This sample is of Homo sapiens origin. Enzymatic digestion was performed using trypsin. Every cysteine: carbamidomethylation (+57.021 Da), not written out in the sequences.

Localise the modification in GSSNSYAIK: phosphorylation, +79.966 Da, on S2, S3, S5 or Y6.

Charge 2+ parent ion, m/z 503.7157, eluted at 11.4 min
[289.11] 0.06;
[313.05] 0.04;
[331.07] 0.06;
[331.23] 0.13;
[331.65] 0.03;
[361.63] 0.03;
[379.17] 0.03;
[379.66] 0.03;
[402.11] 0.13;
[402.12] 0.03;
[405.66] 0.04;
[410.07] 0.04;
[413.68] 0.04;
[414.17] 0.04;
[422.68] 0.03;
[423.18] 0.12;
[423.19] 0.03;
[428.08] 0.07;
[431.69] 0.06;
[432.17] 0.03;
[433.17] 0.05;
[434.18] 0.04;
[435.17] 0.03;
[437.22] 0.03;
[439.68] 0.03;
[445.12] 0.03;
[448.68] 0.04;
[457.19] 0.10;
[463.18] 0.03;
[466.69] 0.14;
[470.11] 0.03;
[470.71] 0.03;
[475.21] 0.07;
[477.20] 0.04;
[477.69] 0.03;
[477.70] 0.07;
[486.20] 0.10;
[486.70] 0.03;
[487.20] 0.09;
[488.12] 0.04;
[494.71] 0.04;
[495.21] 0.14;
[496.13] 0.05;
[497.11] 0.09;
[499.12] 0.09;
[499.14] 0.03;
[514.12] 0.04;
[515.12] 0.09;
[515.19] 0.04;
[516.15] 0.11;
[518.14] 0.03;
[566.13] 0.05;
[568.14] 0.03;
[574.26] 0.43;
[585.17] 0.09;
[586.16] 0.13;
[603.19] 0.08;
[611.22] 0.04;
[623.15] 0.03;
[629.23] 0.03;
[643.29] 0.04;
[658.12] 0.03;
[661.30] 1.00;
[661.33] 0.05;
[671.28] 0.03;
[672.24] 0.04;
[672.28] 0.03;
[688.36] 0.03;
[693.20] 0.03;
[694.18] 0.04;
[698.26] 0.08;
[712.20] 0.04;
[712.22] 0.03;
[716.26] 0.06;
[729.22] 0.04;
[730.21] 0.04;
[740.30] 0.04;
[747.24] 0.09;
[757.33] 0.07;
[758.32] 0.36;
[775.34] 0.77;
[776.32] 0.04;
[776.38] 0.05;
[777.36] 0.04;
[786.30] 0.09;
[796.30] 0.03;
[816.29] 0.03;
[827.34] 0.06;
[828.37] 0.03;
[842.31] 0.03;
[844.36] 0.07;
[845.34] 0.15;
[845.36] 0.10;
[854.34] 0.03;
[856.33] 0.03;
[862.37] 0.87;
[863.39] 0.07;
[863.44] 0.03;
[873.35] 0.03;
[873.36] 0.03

b5 at 433.17 and y4 at 574.26: consistent with Y6, not with S5. For y4 at 574.26, y5 at 661.30 and y6 at 775.34, Y6 gives a match and placement on S3 gives none. Y6 accounts for y5 at 661.30, y6 at 775.34 and y7 at 862.37, which S2 cannot do. The modification resides on Y6; written in full, GSSNSY(ph)AIK.

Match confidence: confident, 99%
Labelled peaks:
internal SY(ph)	331.07
y3	331.23
y6-H2O++	379.17
y6-NH3++	379.66
internal SY(ph)A	402.11
y7-H2O++	422.68
y7-NH3++	423.18
y7++	431.69
b5	433.17
y8-NH3++	466.69
y8++	475.21
parent-H2O++	494.71
internal SY(ph)AI	515.19
internal NSY(ph)A	516.15
y4	574.26
y5	661.30
b7-H2O	729.22
b7-NH3	730.21
b7	747.24
y6-H2O	757.33
y6-NH3	758.32
y6	775.34
b8-H2O	842.31
y7-H2O	844.36
y7-NH3	845.34
y7	862.37